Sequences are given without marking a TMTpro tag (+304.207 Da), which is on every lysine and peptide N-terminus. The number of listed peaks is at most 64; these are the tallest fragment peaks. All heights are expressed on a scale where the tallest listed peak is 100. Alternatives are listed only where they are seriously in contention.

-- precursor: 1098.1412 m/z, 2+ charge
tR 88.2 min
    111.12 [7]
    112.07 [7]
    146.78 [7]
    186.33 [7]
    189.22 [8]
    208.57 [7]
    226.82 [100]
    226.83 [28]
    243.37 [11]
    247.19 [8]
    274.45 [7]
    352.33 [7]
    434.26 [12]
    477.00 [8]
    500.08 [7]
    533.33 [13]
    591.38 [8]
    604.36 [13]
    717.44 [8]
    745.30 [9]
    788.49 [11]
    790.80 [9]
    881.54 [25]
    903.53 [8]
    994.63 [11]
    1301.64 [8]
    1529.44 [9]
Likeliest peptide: EVAIANPMALPFVSK - very strong, 99%
Mods: only the fixed ones
Elemental formula: C89[13C]14H169N19[15N]4O26S
Monoisotopic mass: 2194.2681 Da
Precursor error: -0.1 ppm
Matched intensity: 26%
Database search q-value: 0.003
Annotation:
881.54: y5
604.36: b3
533.33: b2
434.26: b1
994.63: y6
788.49: b5
717.44: b4

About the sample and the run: The enzyme used for digestion was trypsin. The instrument used was Orbitrap Fusion Lumos.